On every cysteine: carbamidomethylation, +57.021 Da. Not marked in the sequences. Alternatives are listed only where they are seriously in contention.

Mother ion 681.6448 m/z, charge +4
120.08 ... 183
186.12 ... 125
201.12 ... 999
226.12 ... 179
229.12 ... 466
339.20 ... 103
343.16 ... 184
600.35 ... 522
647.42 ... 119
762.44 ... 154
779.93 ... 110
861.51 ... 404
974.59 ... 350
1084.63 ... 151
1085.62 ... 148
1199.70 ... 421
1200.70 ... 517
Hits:
  DLNVFANLRPATVLPQLVDASTLKK (0.90)
Modified residues: none; Molecular formula: C123H207N33O36; Monoisotopic mass: 2722.5382 Da; Mass error: +4.4 ppm; Explained intensity: 93%; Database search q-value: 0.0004; Precursor neutral mass: 2722.550 Da; Order not shown by the fragments: D1-L2, V4-L14, P15-Q16, A20-K25
Peak identities: immonium F 120.08 | a2+ 201.12 | int. PQ 226.12 | b2+ 229.12 | b3+ 343.16 | y11++ 600.35 | y6+ 647.42 | y7+ 762.44 | y8+ 861.51 | y9+ 974.59 | y10-H2O+ 1084.63 | y10-NH3+ 1085.62 | y11+ 1199.70 | y11+ isotope 1200.70

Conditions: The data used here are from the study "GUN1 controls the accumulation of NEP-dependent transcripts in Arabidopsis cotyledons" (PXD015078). The sample was prepared from Arabidopsis thaliana. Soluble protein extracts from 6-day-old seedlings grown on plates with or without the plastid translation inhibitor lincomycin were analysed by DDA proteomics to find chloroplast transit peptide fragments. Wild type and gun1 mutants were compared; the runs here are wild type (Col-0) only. The sample: strain: Col-0; genotype: wild type; material: seedlings (cotyledons); treatment: lincomycin; time: 6 days after sowing; extract: soluble protein fraction. The protein sample was treated with trypsin for digestion. The instrument used was Q Exactive.